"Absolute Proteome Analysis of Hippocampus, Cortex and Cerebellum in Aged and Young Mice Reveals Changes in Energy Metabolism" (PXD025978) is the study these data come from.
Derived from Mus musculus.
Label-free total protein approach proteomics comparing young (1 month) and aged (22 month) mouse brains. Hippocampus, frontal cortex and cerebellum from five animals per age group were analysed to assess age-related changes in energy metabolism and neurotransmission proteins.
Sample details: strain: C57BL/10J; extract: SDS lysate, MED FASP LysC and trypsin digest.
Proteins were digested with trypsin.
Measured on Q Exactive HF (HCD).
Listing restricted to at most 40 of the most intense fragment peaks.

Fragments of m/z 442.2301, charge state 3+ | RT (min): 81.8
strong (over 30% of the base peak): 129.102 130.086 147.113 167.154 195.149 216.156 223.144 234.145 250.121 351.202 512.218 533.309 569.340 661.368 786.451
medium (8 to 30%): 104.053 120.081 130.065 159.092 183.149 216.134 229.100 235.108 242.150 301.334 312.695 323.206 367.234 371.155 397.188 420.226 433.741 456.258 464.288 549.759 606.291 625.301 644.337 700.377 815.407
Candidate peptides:
1. LLRADMLDFCK - firm
PTMs: none | Elemental formula: C58H97N15O16S2 | Precursor mass error: +0.4 ppm | Share of listed intensity explained: 35% | Bond coverage: 8 of 10 | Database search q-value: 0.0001 | Protein's organism: Mus musculus | Neutral mass: 1323.668 Da | Residues whose order the peaks leave open: R3-D5
Marked peaks: imm. M at 104.053 | imm. F at 120.081 | y1-H2O at 129.102 | y1-NH3 at 130.086 | y1 at 147.113 | y2 at 250.121 | y3 at 397.188 | internal LRAD at 456.258 | y4 at 512.218 | y9²⁺ at 549.759 | b5 at 569.340 | y10²⁺ at 606.291 | y5 at 625.301 | b6 at 700.377